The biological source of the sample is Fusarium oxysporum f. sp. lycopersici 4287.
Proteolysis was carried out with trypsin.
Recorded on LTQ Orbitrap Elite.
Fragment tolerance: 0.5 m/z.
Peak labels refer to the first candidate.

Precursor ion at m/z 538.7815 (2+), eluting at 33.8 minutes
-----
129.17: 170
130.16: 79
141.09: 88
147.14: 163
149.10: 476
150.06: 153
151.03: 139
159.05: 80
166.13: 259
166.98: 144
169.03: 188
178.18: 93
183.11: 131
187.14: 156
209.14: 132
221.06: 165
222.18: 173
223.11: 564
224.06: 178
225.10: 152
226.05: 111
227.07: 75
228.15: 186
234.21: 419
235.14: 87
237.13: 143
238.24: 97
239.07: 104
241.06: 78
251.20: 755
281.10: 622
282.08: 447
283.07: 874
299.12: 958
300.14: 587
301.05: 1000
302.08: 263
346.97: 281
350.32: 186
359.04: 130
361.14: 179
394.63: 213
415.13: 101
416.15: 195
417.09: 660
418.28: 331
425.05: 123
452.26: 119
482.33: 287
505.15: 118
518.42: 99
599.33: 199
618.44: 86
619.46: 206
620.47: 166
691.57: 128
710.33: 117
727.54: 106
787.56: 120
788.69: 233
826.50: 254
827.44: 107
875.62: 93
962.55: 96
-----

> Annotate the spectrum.
147.14 -> y1; 234.21 -> y2; 452.26 -> y4; 599.33 -> y5; 727.54 -> y6; 826.50 -> y7; 482.33 -> y8(2+); 251.20 -> b2; 350.32 -> b3; 129.17 -> y1-18; 710.33 -> y6-17; 223.11 -> a2; 827.44 -> y7 13C

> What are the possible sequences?
LHVQFMSSK
Match probability: 99%

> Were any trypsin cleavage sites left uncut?
None.

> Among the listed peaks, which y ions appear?
y1, y2, y4, y5, y6, y7 and y8.